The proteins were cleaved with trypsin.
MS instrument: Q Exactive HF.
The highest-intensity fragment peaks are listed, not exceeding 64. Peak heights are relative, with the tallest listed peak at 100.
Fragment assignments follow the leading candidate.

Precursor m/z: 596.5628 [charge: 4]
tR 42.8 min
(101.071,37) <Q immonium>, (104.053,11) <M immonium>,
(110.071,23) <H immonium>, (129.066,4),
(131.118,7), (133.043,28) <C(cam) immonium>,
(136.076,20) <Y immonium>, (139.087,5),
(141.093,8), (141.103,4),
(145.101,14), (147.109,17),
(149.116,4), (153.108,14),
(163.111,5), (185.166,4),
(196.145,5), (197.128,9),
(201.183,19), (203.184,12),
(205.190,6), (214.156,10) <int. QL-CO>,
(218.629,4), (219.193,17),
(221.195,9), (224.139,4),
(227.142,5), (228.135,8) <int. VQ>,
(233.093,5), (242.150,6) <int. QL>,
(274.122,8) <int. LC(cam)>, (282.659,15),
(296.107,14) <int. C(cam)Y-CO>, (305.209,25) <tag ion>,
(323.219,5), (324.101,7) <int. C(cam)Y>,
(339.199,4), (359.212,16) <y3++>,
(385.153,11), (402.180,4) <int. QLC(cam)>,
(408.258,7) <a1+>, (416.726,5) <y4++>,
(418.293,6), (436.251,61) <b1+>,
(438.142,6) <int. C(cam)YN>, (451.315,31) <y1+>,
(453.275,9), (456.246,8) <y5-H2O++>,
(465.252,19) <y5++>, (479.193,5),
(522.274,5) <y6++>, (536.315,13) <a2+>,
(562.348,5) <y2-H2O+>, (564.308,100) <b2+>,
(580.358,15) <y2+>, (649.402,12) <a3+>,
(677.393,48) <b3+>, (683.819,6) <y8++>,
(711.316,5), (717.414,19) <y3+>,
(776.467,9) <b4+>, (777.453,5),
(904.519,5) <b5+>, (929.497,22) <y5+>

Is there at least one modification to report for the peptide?
Yes, the peptide bears an iTRAQ 8-plex tag on the N-terminus, carbamidomethylation on C7 and an iTRAQ 8-plex tag on K14.

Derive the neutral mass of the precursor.
2382.222 Da, obtained as 4 × (m/z − 1.00728).

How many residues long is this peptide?
14 residues in total.

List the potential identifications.
  (itraq8)-MQLVQLC(cam)YNPDHEK(itraq8) 0.99